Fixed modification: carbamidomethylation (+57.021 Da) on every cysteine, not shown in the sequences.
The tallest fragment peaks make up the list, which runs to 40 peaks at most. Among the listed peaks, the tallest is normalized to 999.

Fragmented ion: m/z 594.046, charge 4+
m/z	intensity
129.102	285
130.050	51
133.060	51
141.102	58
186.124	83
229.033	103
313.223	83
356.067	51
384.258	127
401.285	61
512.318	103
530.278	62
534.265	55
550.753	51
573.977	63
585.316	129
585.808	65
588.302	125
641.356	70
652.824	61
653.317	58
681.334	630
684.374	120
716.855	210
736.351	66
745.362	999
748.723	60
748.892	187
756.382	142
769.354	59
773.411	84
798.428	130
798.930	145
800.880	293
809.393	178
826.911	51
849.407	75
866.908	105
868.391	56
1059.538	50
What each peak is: y1-H2O = 130.050 | b3 = 313.223 | b4 = 384.258 | b5 = 512.318 | y10(2+) = 588.302 | b6 = 641.356 | y11(2+) = 652.824 | y12(2+) = 681.334 | y13(2+) = 716.855 | y14-H2O(2+) = 736.351 | y14(2+) = 745.362 | b7 = 756.382 | y15-NH3(2+) = 800.880 | y15(2+) = 809.393 | y16(2+) = 866.908
Proposed peptides: {"KALAQEDQGAGEVERTSRAVEE": 0.90}
Modified residues: none
Chemical formula: C96H161N31O39
Matched intensity: 60%
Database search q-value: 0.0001
Protein's organism: Homo sapiens
Residues whose order the peaks leave open: K1-L3, V13-E22

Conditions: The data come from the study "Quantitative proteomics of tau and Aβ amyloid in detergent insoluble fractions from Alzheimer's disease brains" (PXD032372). The biological source of the sample is Homo sapiens. Conditions of this sample: material: frontal cortex; clinical group: Alzheimer's disease. Cleaved with Lys-N. Setup: Orbitrap Eclipse, HCD.